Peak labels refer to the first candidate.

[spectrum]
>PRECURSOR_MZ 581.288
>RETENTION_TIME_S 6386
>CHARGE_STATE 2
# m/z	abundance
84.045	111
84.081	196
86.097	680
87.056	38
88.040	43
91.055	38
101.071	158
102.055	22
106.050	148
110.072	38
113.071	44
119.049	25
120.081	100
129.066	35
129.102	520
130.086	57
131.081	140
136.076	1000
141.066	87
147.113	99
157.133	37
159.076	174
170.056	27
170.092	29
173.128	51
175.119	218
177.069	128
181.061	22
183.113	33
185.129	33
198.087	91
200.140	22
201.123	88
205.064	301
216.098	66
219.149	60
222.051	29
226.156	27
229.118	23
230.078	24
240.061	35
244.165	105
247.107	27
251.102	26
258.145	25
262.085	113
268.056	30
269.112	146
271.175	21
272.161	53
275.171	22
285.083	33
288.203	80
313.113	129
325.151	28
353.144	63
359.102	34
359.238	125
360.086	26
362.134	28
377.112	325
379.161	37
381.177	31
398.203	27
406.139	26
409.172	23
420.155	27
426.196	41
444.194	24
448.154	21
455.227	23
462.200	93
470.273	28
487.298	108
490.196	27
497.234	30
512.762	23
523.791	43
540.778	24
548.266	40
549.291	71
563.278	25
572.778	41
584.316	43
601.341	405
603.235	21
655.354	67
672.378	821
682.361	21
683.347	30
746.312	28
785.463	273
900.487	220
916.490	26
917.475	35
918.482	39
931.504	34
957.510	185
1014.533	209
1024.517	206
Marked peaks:
m/z 175.119: y1
m/z 288.203: y2
m/z 359.238: y3
m/z 487.298: y4
m/z 601.341: y5
m/z 672.378: y6
m/z 785.463: y7
m/z 900.487: y8
m/z 957.510: y9
m/z 1014.533: y10
m/z 205.064: b2
m/z 262.085: b3
m/z 377.112: b4
m/z 490.196: b5
m/z 271.175: y2-NH3
m/z 470.273: y4-NH3
m/z 584.316: y5-NH3
m/z 655.354: y6-NH3
m/z 141.066: b2-CH4SO
m/z 198.087: b3-CH4SO
m/z 313.113: b4-CH4SO
m/z 359.102: b4-H2O
m/z 426.196: b5-CH4SO
m/z 497.234: b6-CH4SO
m/z 177.069: a2
m/z 462.200: a5
m/z 549.291: parent-CH4SO^2+
m/z 572.778: parent-NH3^2+
m/z 157.133: internal IA-CO
m/z 185.129: internal IA
m/z 201.123: internal DI-CO
m/z 229.118: internal DI
m/z 230.078: internal GGD
m/z 84.045: immonium Q-NH3
m/z 86.097: immonium L/I
m/z 87.056: immonium N
m/z 88.040: immonium D
m/z 101.071: immonium Q
Call: M[+15.9949]GGDIANQALR
ID confidence: very high, 99%
PTMs: oxidation on M1; Molecular formula: C46H80N16O17S; Explained intensity: 55%; From protein: Novel protein similar to human proliferation-associated 2G4 protein (PA2G4) (pa2g4a, Q8AW82); Position in protein: 22-32; Protein's organism: Danio rerio; Observed mass: 1160.561 Da

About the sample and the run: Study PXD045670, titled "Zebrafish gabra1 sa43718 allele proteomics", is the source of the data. The sample was sourced from Danio rerio. Enzyme: trypsin. Spectra were acquired on Q Exactive.